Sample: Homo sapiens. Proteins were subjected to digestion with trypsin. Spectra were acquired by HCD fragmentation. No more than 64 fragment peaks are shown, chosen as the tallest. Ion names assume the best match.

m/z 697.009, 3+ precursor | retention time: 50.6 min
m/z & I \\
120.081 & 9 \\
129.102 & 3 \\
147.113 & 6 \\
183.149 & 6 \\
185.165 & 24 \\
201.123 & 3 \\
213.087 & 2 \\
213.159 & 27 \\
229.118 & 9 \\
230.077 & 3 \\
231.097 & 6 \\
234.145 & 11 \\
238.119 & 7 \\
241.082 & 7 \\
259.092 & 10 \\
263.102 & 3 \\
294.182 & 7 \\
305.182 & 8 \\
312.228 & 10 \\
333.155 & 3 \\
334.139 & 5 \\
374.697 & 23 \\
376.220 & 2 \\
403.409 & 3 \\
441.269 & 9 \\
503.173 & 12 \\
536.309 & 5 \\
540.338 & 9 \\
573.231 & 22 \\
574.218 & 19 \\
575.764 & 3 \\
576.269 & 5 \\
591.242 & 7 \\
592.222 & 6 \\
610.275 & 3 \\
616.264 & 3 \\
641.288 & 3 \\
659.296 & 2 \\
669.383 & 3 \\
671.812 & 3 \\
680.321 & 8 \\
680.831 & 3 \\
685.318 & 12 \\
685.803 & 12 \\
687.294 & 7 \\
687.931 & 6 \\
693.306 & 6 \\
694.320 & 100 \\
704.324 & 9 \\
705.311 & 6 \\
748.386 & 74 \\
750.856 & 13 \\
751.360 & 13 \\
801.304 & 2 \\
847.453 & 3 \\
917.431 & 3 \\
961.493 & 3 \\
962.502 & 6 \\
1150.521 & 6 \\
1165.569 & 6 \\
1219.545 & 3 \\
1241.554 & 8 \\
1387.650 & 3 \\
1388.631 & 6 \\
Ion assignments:
* 147.11 = y1
* 294.18 = y2
* 536.31 = y4
* 748.39 = y6
* 374.70 = y6 2+
* 847.45 = y7
* 961.49 = y8
* 213.16 = b2
* 312.23 = b3
* 441.27 = b4
* 540.34 = b5
* 669.38 = b6
* 1241.55 = b11
* 129.10 = y1-H2O
* 185.17 = a2
* 120.08 = F immonium
* 962.50 = y8 M+1
Sequences that fit: {"VIVEVEDNNDNVPDLEFK picked at isotope +1": "high"}
Bond coverage: 11 of 17